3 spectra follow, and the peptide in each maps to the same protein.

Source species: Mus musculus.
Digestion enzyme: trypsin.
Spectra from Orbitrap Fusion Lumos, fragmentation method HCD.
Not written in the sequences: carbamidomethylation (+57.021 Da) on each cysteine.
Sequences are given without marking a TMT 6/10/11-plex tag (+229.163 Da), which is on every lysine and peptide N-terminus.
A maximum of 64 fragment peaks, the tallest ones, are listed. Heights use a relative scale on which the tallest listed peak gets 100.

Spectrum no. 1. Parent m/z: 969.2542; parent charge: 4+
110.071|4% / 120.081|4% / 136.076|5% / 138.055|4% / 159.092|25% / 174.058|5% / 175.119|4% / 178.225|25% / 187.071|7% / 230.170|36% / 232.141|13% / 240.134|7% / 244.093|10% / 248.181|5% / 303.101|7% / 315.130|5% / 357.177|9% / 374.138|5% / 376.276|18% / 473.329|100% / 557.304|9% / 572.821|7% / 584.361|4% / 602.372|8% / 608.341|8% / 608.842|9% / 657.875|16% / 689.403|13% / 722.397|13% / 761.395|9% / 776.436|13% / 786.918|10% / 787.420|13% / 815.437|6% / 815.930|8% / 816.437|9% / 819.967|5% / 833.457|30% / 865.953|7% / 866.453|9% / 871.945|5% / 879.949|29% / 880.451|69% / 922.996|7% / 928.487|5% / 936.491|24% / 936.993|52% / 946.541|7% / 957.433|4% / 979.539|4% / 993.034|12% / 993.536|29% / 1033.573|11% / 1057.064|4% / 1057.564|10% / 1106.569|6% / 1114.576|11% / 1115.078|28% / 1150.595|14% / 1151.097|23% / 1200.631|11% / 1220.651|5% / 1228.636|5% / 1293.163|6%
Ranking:
* GQGGEEKAVEEGELLQDAVGEAWSLGSSEPK (very strong, 99%)
Fragment ions: 159.092 [immonium W], 187.071 [int GE], 230.170 [intact tag], 244.093 [int QD], 315.130 [int QDA], 357.177 [int LQD], 376.276 [y1], 473.329 [y2], 572.821 [b7^2], 584.361 [y3-H2O], 602.372 [y3], 608.341 [b8^2], 608.842 [b8^2+i], 657.875 [b9^2], 689.403 [y4], 722.397 [b10^2], 776.436 [y5], 786.918 [b11^2], 787.420 [b11^2+i], 816.437 [y6-NH3], 833.457 [y6], 879.949 [b13^2], 936.491 [b14^2], 936.993 [b14^2+i], 946.541 [y7], 993.034 [b15^2], 1033.573 [y8], 1057.064 [b16^2], 1057.564 [b16^2+i], 1114.576 [b17^2], 1115.078 [b17^2+i]

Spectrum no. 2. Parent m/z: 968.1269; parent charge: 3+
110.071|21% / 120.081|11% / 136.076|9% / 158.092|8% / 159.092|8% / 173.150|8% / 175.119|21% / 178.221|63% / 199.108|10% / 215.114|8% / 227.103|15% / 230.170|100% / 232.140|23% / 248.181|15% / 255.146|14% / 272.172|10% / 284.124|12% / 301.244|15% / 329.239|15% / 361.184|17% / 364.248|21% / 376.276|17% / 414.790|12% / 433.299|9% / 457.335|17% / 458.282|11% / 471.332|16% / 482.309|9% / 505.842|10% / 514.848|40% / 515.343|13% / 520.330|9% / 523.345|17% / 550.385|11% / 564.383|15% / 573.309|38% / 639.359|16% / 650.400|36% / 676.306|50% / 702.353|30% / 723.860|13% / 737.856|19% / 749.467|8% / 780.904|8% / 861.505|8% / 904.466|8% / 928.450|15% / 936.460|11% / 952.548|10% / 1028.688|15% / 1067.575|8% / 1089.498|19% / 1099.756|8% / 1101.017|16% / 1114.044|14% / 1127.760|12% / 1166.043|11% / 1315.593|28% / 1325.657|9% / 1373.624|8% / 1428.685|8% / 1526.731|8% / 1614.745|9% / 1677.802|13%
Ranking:
* VEDEPEFGRGEIPEGLQDWEEGR (very strong, 99%)
Fragment ions: 120.081 [immonium F], 158.092 [y1-NH3], 159.092 [immonium W], 175.119 [y1], 215.114 [y2-NH3], 230.170 [intact tag], 232.140 [y2], 284.124 [int PEG], 301.244 [a1], 329.239 [b1], 361.184 [y3], 458.282 [b2], 573.309 [b3], 676.306 [y5], 702.353 [b4], 737.856 [b11^2], 928.450 [b6], 1089.498 [y9], 1101.017 [y19^2], 1114.044 [b18^2], 1315.593 [y11], 1428.685 [y12], 1614.745 [y14]

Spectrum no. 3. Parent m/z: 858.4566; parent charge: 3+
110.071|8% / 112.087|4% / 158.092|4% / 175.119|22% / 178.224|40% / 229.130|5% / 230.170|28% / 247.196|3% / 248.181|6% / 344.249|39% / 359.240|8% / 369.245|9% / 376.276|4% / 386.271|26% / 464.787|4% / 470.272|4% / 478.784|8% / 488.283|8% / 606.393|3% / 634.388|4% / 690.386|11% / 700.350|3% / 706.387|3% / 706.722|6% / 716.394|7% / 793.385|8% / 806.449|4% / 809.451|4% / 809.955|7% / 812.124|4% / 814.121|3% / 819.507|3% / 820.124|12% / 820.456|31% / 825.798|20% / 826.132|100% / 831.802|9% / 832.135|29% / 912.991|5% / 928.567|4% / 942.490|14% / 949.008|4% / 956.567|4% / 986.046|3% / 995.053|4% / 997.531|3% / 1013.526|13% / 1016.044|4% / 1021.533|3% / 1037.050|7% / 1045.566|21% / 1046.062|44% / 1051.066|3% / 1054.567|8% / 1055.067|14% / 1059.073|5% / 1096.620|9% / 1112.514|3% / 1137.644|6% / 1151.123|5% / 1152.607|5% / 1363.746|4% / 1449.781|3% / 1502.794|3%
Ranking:
* RPPAPAHAS(ph)PIRAPEVEELAR (very strong, 99%)
Fragment ions: 110.071 [immonium H], 112.087 [immonium R-NH3], 158.092 [y1-NH3], 175.119 [y1], 229.130 [y2-NH3], 230.170 [intact tag], 359.240 [y3], 386.271 [b1], 470.272 [y4-H2O], 478.784 [b7^2], 488.283 [y4], 634.388 [b4-NH3], 690.386 [y12^2], 716.394 [y6], 819.507 [b6], 825.798 [precursor-H3PO4^3], 912.991 [y17-H3PO4^2], 928.567 [a7], 942.490 [y8], 956.567 [b7], 1013.526 [y9], 1045.566 [y20-H3PO4^2], 1046.062 [y20-H3PO4^2+i], 1059.073 [b18-H3PO4^2], 1096.620 [b9-H3PO4], 1152.607 [y10-NH3]

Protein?
Nestin (Nes, Q6P5H2).